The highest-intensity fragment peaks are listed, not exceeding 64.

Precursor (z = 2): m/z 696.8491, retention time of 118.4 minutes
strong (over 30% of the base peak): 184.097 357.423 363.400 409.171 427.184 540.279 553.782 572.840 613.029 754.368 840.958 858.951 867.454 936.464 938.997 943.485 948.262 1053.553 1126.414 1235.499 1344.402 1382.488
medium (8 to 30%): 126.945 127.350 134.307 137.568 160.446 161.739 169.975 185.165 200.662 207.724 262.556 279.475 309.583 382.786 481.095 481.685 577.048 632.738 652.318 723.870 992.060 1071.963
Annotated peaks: 409.171 (b3-H2O), 427.184 (b3), 754.368 (b6), 867.454 (y7), 1053.553 (y9)
Call: [Gln->pyro-Glu]-QK[Succinyl]SVIDVYTEK 90%
Mods: cyclisation to pyroglutamate on the N-terminus and succinylation on K2; Chemical formula: C62H97N13O23; Calculated mass: 1391.6820 Da; Intensity explained: 16%; Bond coverage: 4 of 10; Protein: 2-oxoglutarate dehydrogenase, mitochondrial (KGD1, P20967); Location: 528-538

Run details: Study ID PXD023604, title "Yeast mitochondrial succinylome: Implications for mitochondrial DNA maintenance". Material from Saccharomyces cerevisiae was analysed. Conditions of this sample: material: mitochondria (mitoplasts); genotype: wild type; extract: anti-succinyllysine enrichment. Cleavage enzyme: trypsin. How were the spectra acquired? On LTQ Orbitrap Elite, using HCD.